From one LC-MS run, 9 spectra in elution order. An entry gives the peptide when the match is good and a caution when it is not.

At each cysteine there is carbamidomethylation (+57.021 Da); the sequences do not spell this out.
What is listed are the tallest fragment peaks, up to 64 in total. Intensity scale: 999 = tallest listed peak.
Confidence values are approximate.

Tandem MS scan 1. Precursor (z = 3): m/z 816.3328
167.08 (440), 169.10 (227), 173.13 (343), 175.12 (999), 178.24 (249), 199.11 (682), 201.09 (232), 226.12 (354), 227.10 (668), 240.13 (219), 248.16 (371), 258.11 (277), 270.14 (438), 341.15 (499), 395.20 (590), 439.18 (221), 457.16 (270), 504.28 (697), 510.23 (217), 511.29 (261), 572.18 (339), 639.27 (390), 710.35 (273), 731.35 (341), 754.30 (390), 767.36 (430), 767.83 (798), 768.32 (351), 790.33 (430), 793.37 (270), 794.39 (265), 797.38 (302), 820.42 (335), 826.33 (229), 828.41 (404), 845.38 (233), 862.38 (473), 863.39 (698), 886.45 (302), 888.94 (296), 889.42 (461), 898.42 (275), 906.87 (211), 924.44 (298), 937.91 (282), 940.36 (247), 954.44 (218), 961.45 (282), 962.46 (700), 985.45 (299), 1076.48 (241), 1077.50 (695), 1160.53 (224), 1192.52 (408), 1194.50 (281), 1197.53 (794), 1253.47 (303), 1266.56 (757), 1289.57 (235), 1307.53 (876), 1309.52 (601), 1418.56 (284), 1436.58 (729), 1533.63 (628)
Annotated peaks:
ion	m/z
y1 +R	175.12
y6	731.35
y7 +P	828.41
b2 +AE	201.09
y9-98	954.44
Shortlist:
  AEAENNSGVESSGYGS[Phospho]PGPTWDR, probability 35%
  KVVDYSQFQES[Phospho]DDADEDYGR isolated at M+1, probability 15%
  AEAENNS[Phospho]GVESSGYGSPGPTWDR, probability 10%
  AEAENNSGVESS[Phospho]GYGSPGPTWDR, probability 5%
Observed mass: 2445.977 Da

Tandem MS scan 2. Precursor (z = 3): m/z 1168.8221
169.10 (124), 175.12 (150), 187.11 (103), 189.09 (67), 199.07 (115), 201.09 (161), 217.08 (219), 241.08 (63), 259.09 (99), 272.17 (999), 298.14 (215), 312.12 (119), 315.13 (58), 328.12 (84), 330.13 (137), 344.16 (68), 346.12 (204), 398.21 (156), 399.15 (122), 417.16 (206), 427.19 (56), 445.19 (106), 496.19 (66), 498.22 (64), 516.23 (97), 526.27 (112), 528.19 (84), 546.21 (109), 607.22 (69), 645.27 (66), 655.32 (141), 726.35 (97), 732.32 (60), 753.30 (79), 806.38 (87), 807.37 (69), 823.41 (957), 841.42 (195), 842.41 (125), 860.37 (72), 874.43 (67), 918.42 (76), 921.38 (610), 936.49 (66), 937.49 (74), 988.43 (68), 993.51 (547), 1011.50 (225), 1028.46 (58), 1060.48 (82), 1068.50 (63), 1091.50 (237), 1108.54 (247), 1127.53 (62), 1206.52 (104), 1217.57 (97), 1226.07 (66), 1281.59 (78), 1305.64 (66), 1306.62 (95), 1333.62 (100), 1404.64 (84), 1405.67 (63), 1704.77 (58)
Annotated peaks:
ion	m/z
y1 +R	175.12
y2 +P	272.17
y4 +GS[Phospho]	496.19
y6 +EQ	753.30
y8 +PA	921.38
y10 +GL	1091.50
b2 +VS	187.11
b4 +EE	445.19
b5 +A	516.23
b6 +E	645.27
b8 +SQ	860.37
b9 +Q	988.43
y4-98	398.21
y5-98	526.27
y5-17	607.22
y6-98	655.32
y7-98	726.35
y8-98	823.41
y9-98	936.49
y10-98	993.51
b2-18	169.10
b3-18	298.14
b5-18	498.22
int(TS)	189.09
int(SE-18)	199.07
int(EA)	201.09
int(SE)	217.08
int(EE-18)	241.08
int(EE)	259.09
int(EEA-18)	312.12
int(EQG)	315.13
int(SEE-18)	328.12
int(EEA)	330.13
int(SQQ)	344.16
int(SEE)	346.12
int(SEEA)	417.16
y9-98 iso1	937.49
Shortlist:
  VSEEAESQQWDTSKGDQVS[Phospho]QNGLPAEQGS[Phospho]PR, probability 85%
  VSEEAESQQWDTS[Phospho]KGDQVSQNGLPAEQGS[Phospho]PR, probability 10%
Same sequence; the site is what is uncertain.
Elemental formula: C137H216N42O62P2 | Explained intensity: 73% | Backbone bonds with an ion: 12 of 30 | Observed mass: 3503.444 Da | Order not shown by the fragments: V1-S2, S7-Q8, W10-N21, G22-L23, P24-A25, E26-Q27, G28-S29

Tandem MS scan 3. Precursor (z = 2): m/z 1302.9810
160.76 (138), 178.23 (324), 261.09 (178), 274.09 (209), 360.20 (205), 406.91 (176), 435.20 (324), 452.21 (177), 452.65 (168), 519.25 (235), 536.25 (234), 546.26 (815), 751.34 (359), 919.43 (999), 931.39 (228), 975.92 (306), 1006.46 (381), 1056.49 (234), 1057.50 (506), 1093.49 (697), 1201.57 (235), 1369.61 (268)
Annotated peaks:
ion	m/z
y4	435.20
y5 +T	536.25
y7 +TN	751.34
y9 +PA	919.43
y10 +S	1006.46
y11 +S	1093.49
y13 +EF	1369.61
Shortlist:
  ETCS[Phospho]PVS[Phospho]EGEEFSSPATNTCGAK, probability 65%
  ET[Phospho]CS[Phospho]PVSEGEEFSSPATNTCGAK, probability 15%
  ET[Phospho]CSPVS[Phospho]EGEEFSSPATNTCGAK, probability 10%
Same sequence; the site is what is uncertain.
Observed mass: 2603.947 Da

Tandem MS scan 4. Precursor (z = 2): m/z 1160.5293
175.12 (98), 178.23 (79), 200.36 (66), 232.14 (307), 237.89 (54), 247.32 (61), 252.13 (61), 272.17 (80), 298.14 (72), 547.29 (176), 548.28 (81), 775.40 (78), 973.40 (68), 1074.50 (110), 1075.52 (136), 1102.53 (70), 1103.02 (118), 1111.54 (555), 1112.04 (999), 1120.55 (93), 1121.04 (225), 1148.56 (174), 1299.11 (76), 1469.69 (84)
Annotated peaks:
ion	m/z
y1 +R	175.12
y2 +G	232.14
y5 +SLD	547.29
y7 +LD	775.40
y10 +PSD	1074.50
b10-98	1148.56
p-98(2+)	1111.54
p-98(2+) iso1	1112.04
Shortlist:
  TEQELPRPQS[Phospho]PSDLDSLDGR, probability 75%
  T[Phospho]EQELPRPQSPSDLDSLDGR, probability 10%
Same sequence; the site is what is uncertain.
Observed mass: 2319.044 Da

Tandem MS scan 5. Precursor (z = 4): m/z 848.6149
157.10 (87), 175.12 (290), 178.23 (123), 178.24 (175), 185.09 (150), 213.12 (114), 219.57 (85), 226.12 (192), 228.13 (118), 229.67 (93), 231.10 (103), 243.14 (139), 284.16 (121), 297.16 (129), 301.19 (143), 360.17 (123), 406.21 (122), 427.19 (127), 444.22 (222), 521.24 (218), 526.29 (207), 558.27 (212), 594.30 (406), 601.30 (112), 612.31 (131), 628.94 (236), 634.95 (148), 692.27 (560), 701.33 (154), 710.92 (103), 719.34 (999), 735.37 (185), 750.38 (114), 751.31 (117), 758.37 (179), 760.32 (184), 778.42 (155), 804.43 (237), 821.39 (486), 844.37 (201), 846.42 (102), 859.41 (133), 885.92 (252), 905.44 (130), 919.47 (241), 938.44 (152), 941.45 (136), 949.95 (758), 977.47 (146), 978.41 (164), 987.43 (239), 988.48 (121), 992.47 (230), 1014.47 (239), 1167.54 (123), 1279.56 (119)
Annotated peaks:
ion	m/z
y1 +R	175.12
y4 +PGD	444.22
y5 +N	558.27
y7 +SI	758.37
y9 +TE	988.48
y13(2+)	735.37
y15(2+) +GD	821.39
y16(2+) +E	885.92
y18(2+) +GA	949.95
y19(2+) +E	1014.47
b2 +NK	243.14
b5 +PSV	526.29
y4-17	427.19
y18-17(2+)	941.45
b2-17	226.12
p-17(4+)	844.37
int(PSV)	284.16
Shortlist:
  NKPSVLEDS[Phospho]S[Phospho]FEGAEGDRPEVTESINPGDR, probability 35%
  NKPS[Phospho]VLEDS[Phospho]SFEGAEGDRPEVTESINPGDR, probability 30%
  NKPS[Phospho]VLEDSS[Phospho]FEGAEGDRPEVTESINPGDR, probability 25%
Same sequence; the site is what is uncertain.
Observed mass: 3390.430 Da

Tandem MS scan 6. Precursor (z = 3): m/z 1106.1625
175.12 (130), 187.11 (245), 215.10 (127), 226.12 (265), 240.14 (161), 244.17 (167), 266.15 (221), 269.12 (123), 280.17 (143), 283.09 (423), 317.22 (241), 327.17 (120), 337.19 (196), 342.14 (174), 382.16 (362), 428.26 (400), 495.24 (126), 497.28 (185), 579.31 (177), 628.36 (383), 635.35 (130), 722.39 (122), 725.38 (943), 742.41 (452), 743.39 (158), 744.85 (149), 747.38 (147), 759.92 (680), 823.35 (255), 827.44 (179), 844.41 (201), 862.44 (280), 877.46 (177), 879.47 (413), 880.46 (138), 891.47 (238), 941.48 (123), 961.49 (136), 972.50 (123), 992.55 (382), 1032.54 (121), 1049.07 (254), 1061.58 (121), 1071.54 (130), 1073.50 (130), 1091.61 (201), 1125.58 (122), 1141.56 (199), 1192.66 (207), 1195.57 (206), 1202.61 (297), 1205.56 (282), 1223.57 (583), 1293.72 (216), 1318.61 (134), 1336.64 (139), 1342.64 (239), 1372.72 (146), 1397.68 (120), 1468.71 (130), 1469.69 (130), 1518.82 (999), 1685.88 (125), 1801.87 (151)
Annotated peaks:
ion	m/z
y1 +R	175.12
y4 +PVG	428.26
y7 +PMS[Phospho]	823.35
b7	827.44
b8 +N	941.48
b10 +EA	1141.56
b12 +SN	1342.64
y5-98	497.28
y7-98	725.38
y8-98	862.44
y9-98	961.49
y10-98	1032.54
y13-98	1397.68
y14-98	1468.71
y24-98(2+)	1318.61
b2-17	269.12
b4-17(2+)	240.14
b13-17(2+)	744.85
p-98(3+)	1073.50
Shortlist:
  ERPISMINEASNYNMASDYAVHPMS[Phospho]PVGR, probability 99%
Elemental formula: C137H215N40O48PS3 | Explained intensity: 27% | Backbone bonds with an ion: 7 of 28 | Observed mass: 3315.466 Da | Order not shown by the fragments: E1-I7, E9-A10, S11-N12, Y13-H22, P23-S25, P26-G28

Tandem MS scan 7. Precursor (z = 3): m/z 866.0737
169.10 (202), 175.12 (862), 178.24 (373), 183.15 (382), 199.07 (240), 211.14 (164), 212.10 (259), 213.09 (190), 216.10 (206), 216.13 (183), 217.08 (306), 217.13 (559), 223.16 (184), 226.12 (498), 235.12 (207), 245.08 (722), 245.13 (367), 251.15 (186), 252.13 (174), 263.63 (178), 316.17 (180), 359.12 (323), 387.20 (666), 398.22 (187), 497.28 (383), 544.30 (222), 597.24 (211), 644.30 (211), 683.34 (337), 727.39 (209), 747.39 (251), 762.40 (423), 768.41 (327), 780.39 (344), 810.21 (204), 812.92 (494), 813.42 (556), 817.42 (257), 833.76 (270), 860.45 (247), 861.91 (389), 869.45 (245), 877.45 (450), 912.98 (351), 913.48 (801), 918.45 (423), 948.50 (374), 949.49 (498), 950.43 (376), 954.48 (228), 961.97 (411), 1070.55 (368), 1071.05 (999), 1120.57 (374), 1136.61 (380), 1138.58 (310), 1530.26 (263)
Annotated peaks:
ion	m/z
y1 +R	175.12
y3 +PD	387.20
y16(2+)	861.91
y17(2+) +L	918.45
y18(2+) +S	961.97
b2 +DE	245.08
b3 +N	359.12
y11-98	1136.61
y15-98(2+)	762.40
y16-98(2+)	812.92
y18-98(2+)	912.98
y19-98(2+)	948.50
y21-98(2+)	1070.55
a2	217.08
int(PFA)	316.17
y16-98(2+) iso1	813.42
Shortlist:
  DENPFASLTATSQPIATAARS[Phospho]PDR, probability 85%
  DENPFASLTATSQPIAT[Phospho]AARSPDR, probability 5%
Same sequence; the site is what is uncertain.
Elemental formula: C106H171N32O42P | Explained intensity: 36% | Backbone bonds with an ion: 7 of 23 | Observed mass: 2595.199 Da | Order not shown by the fragments: D1-E2, P4-A6, T9-S21, P22-D23

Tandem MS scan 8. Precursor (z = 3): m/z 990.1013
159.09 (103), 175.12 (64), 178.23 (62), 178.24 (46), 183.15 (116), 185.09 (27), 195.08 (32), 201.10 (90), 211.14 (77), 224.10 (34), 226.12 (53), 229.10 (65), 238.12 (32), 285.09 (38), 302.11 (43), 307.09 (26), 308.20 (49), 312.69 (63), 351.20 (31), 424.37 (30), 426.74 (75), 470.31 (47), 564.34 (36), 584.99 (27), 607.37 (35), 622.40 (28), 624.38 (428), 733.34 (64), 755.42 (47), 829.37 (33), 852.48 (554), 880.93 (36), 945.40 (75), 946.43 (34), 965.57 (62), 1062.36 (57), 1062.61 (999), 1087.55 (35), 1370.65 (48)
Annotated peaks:
ion	m/z
y1 +R	175.12
y4 +PVV	470.31
y6 +PG	624.38
y6(2+)	312.69
y7 +M	755.42
y8 +P	852.48
y8(2+)	426.74
y9 +L	965.57
y10 +P	1062.61
y6-17	607.37
int(PL-28)	183.15
int(PM-28)	201.10
int(PL)	211.14
int(PM)	229.10
int(WD)	302.11
int(PLP)	308.20
int(PGPV)	351.20
immonium W	159.09
Shortlist:
  GS[Phospho]WDSQQDGSGYESDGAVPLPMPGPVVR, probability 25%
  GSWDS[Phospho]QQDGSGYESDGAVPLPMPGPVVR, probability 25%
  GSWDSQQDGSGYES[Phospho]DGAVPLPMPGPVVR, probability 20%
  GSWDSQQDGS[Phospho]GYESDGAVPLPMPGPVVR, probability 15%
Same sequence; the site is what is uncertain.
Observed mass: 2967.282 Da

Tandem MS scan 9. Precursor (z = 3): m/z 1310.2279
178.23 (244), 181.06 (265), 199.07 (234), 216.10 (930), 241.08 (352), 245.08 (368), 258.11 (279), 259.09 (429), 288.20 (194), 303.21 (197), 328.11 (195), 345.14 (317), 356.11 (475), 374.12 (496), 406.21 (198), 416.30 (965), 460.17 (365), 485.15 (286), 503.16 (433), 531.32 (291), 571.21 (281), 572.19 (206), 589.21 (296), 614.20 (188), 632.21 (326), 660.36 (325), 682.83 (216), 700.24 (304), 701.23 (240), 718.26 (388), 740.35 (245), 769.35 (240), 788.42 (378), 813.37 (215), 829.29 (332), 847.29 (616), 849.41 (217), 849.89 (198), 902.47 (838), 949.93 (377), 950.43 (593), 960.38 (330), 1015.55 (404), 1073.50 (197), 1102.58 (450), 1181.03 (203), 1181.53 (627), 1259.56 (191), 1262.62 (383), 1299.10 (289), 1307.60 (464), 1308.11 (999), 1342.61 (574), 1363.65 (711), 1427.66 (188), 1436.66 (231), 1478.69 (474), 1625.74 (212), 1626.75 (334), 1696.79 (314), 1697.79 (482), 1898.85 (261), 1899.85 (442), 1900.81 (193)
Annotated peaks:
ion	m/z
y2 +RK	303.21
y3 +L	416.30
y4 +D	531.32
y5 +E	660.36
y6 +Q	788.42
y7 +N	902.47
y8 +L	1015.55
y9 +S	1102.58
y10 +C	1262.62
y11 +T	1363.65
y12 +D	1478.69
y13 +F	1625.74
y13(2+)	813.37
y14 +A	1696.79
y16 +SD	1898.85
y16(2+)	949.93
y20(2+)	1181.03
y23(2+) +PGV	1307.60
b2 +SQ	216.10
b3 +E	345.14
b4 +D	460.17
b5 +E	589.21
b6 +E	718.26
b7 +E	847.29
b8 +I	960.38
y23-17(2+)	1299.10
b2-17	199.07
b3-17	328.11
b5-18	571.21
b5-17	572.19
b6-18	700.24
b6-17	701.23
b7-18	829.29
int(EE-18)	241.08
int(ED)	245.08
int(QE)	258.11
int(EE)	259.09
int(EDE-18)	356.11
int(EDE)	374.12
int(EDEE)	503.16
y16(2+) iso1	950.43
y23(2+) iso1	1308.11
y13 iso1	1626.75
y14 iso1	1697.79
y16 iso1	1899.85
Shortlist:
  SQEDEEEISTS[Phospho]PGVSEFVSDAFDTCSLNQEDLRK, probability 70%
  SQEDEEEIS[Phospho]TSPGVSEFVSDAFDTCSLNQEDLRK, probability 15%
  SQEDEEEIST[Phospho]SPGVSEFVSDAFDTCSLNQEDLRK, probability 10%
Same sequence; the site is what is uncertain.
Observed mass: 3927.662 Da

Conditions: The biological source of the sample is Mus musculus. Recorded for this sample: strain: C57; material: sensorimotor cortex homogenate; treatment: alpha-synuclein preformed fibrils; time: 3 months post-injection; extract: phosphopeptide enrichment (PolyMAC). Protein cleavage by trypsin. Acquired on Orbitrap Fusion Lumos with HCD.